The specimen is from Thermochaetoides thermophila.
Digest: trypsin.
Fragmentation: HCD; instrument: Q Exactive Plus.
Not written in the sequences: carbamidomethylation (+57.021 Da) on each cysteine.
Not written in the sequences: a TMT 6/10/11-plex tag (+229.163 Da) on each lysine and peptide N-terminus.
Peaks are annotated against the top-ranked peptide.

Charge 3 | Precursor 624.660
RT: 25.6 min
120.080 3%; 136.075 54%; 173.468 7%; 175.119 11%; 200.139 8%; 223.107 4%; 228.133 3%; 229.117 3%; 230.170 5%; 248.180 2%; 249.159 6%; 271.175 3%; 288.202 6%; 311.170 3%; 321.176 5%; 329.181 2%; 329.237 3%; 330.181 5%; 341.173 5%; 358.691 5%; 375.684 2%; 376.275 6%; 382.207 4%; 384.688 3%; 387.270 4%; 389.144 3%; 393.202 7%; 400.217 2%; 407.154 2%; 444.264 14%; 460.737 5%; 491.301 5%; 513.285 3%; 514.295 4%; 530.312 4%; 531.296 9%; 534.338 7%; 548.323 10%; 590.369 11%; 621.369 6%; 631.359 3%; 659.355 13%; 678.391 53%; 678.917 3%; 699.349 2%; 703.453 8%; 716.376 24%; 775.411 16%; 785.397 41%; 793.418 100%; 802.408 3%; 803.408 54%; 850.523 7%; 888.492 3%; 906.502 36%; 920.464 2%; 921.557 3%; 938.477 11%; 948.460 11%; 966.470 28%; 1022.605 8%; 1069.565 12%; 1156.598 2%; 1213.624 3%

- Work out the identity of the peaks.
  120.080 (imm F), 136.075 (imm Y), 175.119 (y1), 229.117 (ID internal), 230.170 (whole tag), 271.175 (y2-NH3), 288.202 (y2), 329.237 (b1), 387.270 (y3), 407.154 (DGSF internal), 444.264 (b2), 513.285 (b3-H2O), 531.296 (b3), 534.338 (y4), 621.369 (y5), 631.359 (a4), 659.355 (b4), 678.391 (y6), 699.349 (b5-NH3), 716.376 (b5), 775.411 (y7-H2O), 785.397 (b6-H2O), 793.418 (y7), 803.408 (b6), 888.492 (y8-H2O), 906.502 (y8), 938.477 (a7), 948.460 (b7-H2O), 966.470 (b7), 1069.565 (y9), 1156.598 (y10), 1213.624 (y11)

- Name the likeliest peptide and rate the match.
  VDSQGSYIDGSFVLR (almost certain)